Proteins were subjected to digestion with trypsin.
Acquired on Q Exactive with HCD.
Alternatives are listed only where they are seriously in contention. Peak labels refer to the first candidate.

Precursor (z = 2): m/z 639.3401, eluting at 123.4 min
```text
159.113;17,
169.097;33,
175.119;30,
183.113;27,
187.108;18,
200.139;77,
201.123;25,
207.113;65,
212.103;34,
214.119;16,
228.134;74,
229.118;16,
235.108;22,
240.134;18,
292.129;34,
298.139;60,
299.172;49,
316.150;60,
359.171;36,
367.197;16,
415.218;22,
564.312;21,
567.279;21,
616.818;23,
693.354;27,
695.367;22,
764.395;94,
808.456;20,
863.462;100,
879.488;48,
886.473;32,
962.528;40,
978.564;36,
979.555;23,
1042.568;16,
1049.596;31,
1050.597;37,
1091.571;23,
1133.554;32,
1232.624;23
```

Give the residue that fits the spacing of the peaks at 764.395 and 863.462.
The spacing comes out at 99.067. That corresponds to valine (V), residue mass 99.068.

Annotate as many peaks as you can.
175.119 y(1) +R, 564.312 y(4) +IFE, 693.354 y(5) +E, 764.395 y(6) +A, 863.462 y(7) +V, 962.528 y(8) +V, 1091.571 y(9) +E, 187.108 b(2) +VS, 316.150 b(3) +E, 415.218 b(4) +V, 169.097 b(2)-H2O, 298.139 b(3)-H2O, 159.113 a(2)

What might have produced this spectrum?
- VSEVVAEIFER: 0.99

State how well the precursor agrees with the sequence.
Computed m/z 639.3404, giving -0.5 ppm error.

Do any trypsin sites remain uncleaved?
Zero missed sites.

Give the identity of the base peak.
The signal at m/z 863.462 corresponds to y(7), namely the last 7 residues (VAEIFER), charge 1+.